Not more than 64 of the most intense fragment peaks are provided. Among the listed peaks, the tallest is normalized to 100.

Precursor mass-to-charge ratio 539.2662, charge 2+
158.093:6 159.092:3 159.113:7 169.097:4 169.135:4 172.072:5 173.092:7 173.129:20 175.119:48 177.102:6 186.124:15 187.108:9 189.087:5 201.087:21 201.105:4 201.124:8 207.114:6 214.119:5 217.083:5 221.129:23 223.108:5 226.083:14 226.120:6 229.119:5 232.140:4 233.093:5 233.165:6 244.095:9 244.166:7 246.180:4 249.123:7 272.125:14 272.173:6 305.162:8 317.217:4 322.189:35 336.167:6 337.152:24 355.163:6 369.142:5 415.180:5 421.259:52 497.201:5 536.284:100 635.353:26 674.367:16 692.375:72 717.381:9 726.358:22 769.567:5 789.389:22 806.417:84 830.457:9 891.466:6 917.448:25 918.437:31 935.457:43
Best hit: AAENGVDVFR
Confidence: high
Modified residues: none | Formula: C46H72N14O16 | Monoisotopic mass: 1076.5251 Da | Mass error: -6.7 ppm | Share of listed intensity explained: 69% | Bonds covered: 8 of 9 | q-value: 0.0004 | Precursor neutral mass: 1076.518 Da
Peak annotations:
158.093 6 y1-NH3
159.092 3 n/a
159.113 7 n/a
169.097 4 n/a
169.135 4 n/a
172.072 5 internal NG
173.092 7 internal AE-CO
173.129 20 n/a
175.119 48 y1
177.102 6 n/a
186.124 15 n/a
187.108 9 n/a
189.087 5 n/a
201.087 21 internal AE
201.105 4 n/a
201.124 8 n/a
207.114 6 n/a
214.119 5 n/a
217.083 5 n/a
221.129 23 n/a
223.108 5 n/a
226.083 14 internal EN-H2O
226.120 6 n/a
229.119 5 n/a
232.140 4 n/a
233.093 5 n/a
233.165 6 n/a
244.095 9 internal EN
244.166 7 n/a
246.180 4 n/a
249.123 7 n/a
272.125 14 b3
272.173 6 n/a
305.162 8 y2-NH3
317.217 4 n/a
322.189 35 y2
336.167 6 n/a
337.152 24 n/a
355.163 6 n/a
369.142 5 b4-NH3
415.180 5 n/a
421.259 52 y3
497.201 5 n/a
536.284 100 y4
635.353 26 y5
674.367 16 y6-H2O
692.375 72 y6
717.381 9 n/a
726.358 22 n/a
769.567 5 n/a
789.389 22 y7-NH3
806.417 84 y7
830.457 9 n/a
891.466 6 n/a
917.448 25 y8-H2O
918.437 31 y8-NH3
935.457 43 y8

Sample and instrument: Proteins were digested with trypsin. Measured on Q Exactive.